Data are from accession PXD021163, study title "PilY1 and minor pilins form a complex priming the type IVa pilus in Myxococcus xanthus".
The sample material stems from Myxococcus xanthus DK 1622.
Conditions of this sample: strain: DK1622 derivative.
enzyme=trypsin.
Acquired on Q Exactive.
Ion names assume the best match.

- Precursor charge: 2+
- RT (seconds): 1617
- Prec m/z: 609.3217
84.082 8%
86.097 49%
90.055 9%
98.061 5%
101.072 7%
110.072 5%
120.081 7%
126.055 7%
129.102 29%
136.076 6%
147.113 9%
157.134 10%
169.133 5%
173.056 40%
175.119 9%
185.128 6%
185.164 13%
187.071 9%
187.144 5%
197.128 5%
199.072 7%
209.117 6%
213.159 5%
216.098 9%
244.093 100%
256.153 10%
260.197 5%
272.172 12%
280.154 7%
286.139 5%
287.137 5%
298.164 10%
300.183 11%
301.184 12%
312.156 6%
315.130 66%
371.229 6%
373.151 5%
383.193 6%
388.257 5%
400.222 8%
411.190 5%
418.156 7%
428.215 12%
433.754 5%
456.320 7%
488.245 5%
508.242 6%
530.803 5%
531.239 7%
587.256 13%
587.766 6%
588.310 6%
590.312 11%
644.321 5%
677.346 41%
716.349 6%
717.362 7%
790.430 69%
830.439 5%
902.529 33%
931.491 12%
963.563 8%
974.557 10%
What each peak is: 84.082: Imm-K-NH3 | 86.097: Imm-L/I | 101.072: Imm-Q | 129.102: y1-H2O | 147.113: y1 | 157.134: int. AI-CO | 173.056: b2 | 185.128: int. AI | 216.098: a3 | 244.093: b3 | 260.197: y2 | 287.137: a4 | 315.130: b4 | 371.229: y3-NH3 | 388.257: y3 | 400.222: a5 | 418.156: int. SSDQ | 428.215: b5 | 590.312: y5 | 677.346: y6 | 790.430: y7 | 974.557: y9
Candidate: DGAAIISSDQIK (prob. 99%)
Mass error: -0.9 ppm; Cleavages seen: 9 of 11; Stretches of unproven order: D1-G2, S8-D9